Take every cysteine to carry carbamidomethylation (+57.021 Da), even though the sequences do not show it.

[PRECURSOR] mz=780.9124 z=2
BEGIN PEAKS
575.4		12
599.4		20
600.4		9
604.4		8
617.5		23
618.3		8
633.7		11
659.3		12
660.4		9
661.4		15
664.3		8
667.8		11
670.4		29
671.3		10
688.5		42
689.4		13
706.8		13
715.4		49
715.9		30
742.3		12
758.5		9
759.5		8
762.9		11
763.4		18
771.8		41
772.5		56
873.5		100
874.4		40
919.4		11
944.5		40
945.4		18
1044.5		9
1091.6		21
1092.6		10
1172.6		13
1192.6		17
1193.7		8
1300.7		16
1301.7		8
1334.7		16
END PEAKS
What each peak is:
mz,ion
604.4,y_5+
661.4,y_6+
873.5,y_8+
944.5,y_9+
1091.6,y_10+
1192.6,y_11+
1334.7,y_13+
667.8,y_13++
617.5,b_6+
688.5,b_7+
1044.5,b_11+
1172.6,b_12+
1300.7,b_13+
599.4,b_6-H2O+
670.4,b_7-H2O+
715.4,b_14++ or y_14-H2O++
771.8,p-H2O++
600.4,b_6-H2O+ 13C
618.3,b_6+ 13C
671.3,b_7-H2O+ 13C
689.4,b_7+ 13C
874.4,y_8+ 13C
945.4,y_9+ 13C
1092.6,y_10+ 13C
1193.7,y_11+ 13C
1301.7,b_13+ 13C
Sequences that fit:
#1 LIAATFAPDGSKQEL	99%
Modified residues: none; Formula: C70H113N17O23; Calculated mass: 1559.8195 Da; Cleavages seen: 10 of 14; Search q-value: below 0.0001; Source protein: Uncharacterized protein (AB1Y20_003133, A0AB34JB65); Location: 88-102; Protein's organism: Prymnesium parvum; Precursor neutral mass: 1559.810 Da; Residues whose order the peaks leave open: P8-D9, E14-L15

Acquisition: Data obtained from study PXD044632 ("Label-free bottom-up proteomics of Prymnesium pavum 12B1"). Organism of origin: Prymnesium parvum. Experimental condition: strain: 12B1; material: lyophilized cell pellet; extract: tryptic peptides (urea/SDS lysate). The peptides come from proteins digested with trypsin. The peptide ions were fragmented by CID; the mass spectrometer was Orbitrap Fusion. Low-resolution MS/MS; allow 0.5 m/z on fragment masses.